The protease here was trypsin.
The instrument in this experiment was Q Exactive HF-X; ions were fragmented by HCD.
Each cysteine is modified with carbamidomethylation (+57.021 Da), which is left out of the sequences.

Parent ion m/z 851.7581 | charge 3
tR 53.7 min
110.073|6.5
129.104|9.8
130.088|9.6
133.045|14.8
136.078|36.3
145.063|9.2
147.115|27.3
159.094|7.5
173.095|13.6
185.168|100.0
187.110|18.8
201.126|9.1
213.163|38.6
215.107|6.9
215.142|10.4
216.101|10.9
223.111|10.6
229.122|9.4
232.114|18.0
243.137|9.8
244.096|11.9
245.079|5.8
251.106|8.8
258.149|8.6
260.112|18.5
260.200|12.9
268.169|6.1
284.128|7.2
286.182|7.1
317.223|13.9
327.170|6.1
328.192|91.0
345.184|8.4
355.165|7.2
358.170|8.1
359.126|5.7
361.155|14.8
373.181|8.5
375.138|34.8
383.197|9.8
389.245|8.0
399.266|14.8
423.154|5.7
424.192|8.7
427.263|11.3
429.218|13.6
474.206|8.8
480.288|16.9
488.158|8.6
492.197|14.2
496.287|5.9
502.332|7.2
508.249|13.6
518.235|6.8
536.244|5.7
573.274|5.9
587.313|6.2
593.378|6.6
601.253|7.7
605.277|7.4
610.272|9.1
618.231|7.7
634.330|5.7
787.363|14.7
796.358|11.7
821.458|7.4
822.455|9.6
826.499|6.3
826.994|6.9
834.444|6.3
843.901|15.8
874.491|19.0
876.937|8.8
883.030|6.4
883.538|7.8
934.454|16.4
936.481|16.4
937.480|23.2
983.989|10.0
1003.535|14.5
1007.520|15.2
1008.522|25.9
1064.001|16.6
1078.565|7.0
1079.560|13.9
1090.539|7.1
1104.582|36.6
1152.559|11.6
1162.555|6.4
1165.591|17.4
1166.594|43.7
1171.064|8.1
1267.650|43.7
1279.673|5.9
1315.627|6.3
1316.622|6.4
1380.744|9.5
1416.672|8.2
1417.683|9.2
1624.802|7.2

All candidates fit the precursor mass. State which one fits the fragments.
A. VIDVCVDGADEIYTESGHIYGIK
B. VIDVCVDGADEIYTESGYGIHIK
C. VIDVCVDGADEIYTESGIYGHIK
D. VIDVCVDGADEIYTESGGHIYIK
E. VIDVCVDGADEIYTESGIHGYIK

Best fit: A
The counts of b and y ions that match are 18 for A, 15 for B, 15 for C, 15 for D and 16 for E.

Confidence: 99%
Marked peaks: 110.073 [H immonium]; 129.104 [y1-H2O]; 130.088 [y1-NH3]; 133.045 [C(cam) immonium]; 136.078 [Y immonium]; 147.115 [y1]; 185.168 [a2]; 213.163 [b2]; 244.096 [internal DGA]; 260.200 [y2]; 317.223 [y3]; 328.192 [b3]; 359.126 [internal DGAD]; 375.138 [internal DVC]; 399.266 [a4]; 427.263 [b4]; 474.206 [internal DVCV]; 480.288 [y4]; 593.378 [y5]; 634.330 [y11^2]; 874.491 [y8]; 876.937 [y16^2]; 934.454 [y17^2]; 983.989 [y18^2]; 1003.535 [y9]; 1064.001 [y19^2]; 1104.582 [y10]; 1171.064 [y21^2]; 1267.650 [y11]; 1380.744 [y12]; 1624.802 [y14]